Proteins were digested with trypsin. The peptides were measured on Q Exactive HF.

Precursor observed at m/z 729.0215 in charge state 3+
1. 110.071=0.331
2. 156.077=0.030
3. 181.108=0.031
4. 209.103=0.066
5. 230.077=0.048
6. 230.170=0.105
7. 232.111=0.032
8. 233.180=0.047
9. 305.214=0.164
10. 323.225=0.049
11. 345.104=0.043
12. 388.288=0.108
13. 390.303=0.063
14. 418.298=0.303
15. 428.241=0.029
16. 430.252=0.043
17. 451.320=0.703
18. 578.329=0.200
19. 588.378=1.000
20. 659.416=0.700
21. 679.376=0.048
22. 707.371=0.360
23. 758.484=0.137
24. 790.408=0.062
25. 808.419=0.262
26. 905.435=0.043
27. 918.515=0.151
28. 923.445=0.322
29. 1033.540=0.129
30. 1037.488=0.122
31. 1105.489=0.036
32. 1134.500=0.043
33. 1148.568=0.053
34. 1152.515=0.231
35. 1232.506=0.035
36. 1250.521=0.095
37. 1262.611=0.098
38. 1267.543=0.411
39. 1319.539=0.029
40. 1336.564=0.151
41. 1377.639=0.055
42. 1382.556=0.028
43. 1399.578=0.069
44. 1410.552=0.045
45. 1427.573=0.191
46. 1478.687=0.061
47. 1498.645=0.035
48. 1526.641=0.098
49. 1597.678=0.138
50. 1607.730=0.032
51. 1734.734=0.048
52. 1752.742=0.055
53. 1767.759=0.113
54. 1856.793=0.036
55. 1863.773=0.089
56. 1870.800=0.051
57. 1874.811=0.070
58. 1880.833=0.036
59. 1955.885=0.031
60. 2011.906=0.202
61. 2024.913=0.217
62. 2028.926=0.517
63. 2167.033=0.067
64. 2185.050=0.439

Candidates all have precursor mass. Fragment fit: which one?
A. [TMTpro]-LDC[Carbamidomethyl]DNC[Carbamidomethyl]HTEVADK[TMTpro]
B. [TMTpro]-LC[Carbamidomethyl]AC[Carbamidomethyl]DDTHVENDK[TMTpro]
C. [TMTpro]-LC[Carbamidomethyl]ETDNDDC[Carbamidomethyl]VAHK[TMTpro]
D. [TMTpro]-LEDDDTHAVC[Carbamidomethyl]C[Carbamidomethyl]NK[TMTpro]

The answer is C.

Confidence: 99%
Fragment annotation:
y2	588.38
y1	451.32
y3	659.42
precursor	2185.05
b8	1267.54
b3	707.37
imm. H	110.07
b5	923.45
b1	418.30
b4	808.42
b7	1152.52
b2	578.33
b9	1427.57
cleaved tag	305.21
y5	918.52
b11	1597.68
y4	758.48
y6	1033.54
b6	1037.49
y12	1767.76
b10	1526.64
y8	1262.61
b8-NH3	1250.52
a9	1399.58
int(AH)	209.10
a1	390.30
b4-H2O	790.41
y10	1478.69
y9	1377.64
y7	1148.57
a3	679.38
int(DN)	230.08
b12	1734.73
b9-NH3	1410.55
int(DND)	345.10
b5-H2O	905.44
b7-H2O	1134.50
a10	1498.65
y11	1607.73
int(AH-CO)	181.11